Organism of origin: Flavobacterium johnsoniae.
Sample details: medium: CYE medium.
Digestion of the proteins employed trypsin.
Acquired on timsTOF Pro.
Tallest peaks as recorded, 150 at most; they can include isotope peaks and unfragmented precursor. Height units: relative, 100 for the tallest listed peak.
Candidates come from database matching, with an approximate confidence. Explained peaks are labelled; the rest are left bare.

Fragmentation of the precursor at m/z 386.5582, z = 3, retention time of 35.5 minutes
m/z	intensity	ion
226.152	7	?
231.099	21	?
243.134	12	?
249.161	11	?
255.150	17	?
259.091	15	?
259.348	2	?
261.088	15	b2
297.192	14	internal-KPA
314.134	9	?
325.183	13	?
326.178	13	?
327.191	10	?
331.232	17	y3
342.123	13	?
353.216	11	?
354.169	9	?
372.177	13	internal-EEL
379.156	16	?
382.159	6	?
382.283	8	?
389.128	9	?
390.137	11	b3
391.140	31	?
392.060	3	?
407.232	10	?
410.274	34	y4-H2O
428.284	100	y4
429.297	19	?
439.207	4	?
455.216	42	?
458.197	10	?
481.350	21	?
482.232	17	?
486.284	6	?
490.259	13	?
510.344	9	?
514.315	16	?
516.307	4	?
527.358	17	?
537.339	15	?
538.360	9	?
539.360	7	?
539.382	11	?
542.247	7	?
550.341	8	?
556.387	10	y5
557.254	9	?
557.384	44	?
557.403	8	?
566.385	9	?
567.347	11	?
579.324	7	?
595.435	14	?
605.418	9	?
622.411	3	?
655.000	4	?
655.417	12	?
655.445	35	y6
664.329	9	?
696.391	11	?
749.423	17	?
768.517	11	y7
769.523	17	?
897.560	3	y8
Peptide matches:
* MEELVKPAIK | 99%
Modifications: none | Theoretical neutral mass: 1156.6526 Da | Precursor mass error: +0.2 ppm | Matched intensity: 28% | Bond coverage: 6 of 9 | Organism: Flavobacterium johnsoniae | Neutral mass: 1156.653 Da